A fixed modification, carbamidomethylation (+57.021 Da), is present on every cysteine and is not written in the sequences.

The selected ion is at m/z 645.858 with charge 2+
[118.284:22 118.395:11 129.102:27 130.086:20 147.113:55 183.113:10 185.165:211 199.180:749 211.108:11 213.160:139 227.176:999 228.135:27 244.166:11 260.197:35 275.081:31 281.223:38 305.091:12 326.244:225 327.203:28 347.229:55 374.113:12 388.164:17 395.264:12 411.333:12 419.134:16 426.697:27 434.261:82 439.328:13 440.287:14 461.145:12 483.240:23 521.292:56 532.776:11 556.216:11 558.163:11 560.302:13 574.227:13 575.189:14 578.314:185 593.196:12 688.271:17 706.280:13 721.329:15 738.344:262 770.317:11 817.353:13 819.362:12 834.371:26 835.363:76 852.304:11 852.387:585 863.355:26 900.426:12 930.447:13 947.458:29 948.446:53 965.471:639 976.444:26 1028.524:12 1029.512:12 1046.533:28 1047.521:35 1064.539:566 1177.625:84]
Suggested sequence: ILVLNCGSSSLK
Match probability: 0.50
Other candidates: ILVINCGSSSLK (confidence 0.50)
Mass alone cannot separate the I and L versions.
Precursor neutral mass: 1289.701 Da
Peaks accounted for under the best match:
| m/z | ion |
|---|---|
| 129.102 | y1-H2O+ |
| 130.086 | y1-NH3+ |
| 147.113 | y1+ |
| 185.165 | internal LV-CO |
| 199.180 | a2+ |
| 213.160 | internal LV |
| 227.176 | b2+ |
| 228.135 | internal LN |
| 260.197 | y2+ |
| 275.081 | internal NC |
| 305.091 | internal CGS |
| 326.244 | b3+ |
| 327.203 | internal VLN |
| 347.229 | y3+ |
| 388.164 | internal LNC |
| 411.333 | a4+ |
| 419.134 | internal NCGS |
| 426.697 | y8++ |
| 434.261 | y4+ |
| 439.328 | b4+ |
| 440.287 | internal LVLN |
| 483.240 | y9++ |
| 521.292 | y5+ |
| 532.776 | y10++ |
| 560.302 | y6-H2O+ |
| 578.314 | y6+ |
| 738.344 | y7+ |
| 834.371 | y8-H2O+ |
| 835.363 | y8-NH3+ |
| 852.387 | y8+ |
| 947.458 | y9-H2O+ |
| 948.446 | y9-NH3+ |
| 965.471 | y9+ |
| 1046.533 | y10-H2O+ |
| 1047.521 | y10-NH3+ |
| 1064.539 | y10+ |
| 1177.625 | y11+ |

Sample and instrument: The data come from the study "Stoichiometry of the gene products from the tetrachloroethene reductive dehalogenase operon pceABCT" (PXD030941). Sample from Dehalobacter restrictus. Proteolysis: trypsin. Fragmentation by HCD; spectra measured on Orbitrap Exploris 480.